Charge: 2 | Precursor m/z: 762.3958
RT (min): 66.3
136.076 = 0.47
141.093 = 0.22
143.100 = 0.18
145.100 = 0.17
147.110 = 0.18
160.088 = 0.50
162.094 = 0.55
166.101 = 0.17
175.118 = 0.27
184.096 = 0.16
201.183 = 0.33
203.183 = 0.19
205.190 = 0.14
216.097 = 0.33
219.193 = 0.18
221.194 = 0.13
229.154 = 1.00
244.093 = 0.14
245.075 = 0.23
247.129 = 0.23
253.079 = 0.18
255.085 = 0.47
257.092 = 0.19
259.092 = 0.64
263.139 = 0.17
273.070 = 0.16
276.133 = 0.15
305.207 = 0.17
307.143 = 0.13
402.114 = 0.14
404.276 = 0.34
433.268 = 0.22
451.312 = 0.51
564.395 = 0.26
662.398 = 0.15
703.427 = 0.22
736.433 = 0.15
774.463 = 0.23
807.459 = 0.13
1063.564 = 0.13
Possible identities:
- [+304.2054]-VLGEAMTGISQN (very weak, 35%)
Fragment ions: 244.093 -> y2-NH3, 404.276 -> b1, 703.427 -> b4, 774.463 -> b5, 1063.564 -> b8

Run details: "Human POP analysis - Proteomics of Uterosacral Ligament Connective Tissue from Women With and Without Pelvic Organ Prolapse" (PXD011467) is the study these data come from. The specimen is from Homo sapiens. Conditions of this sample: material: uterosacral ligament connective tissue. The proteins underwent trypsin digestion. Measurements were performed with Q Exactive as the instrument.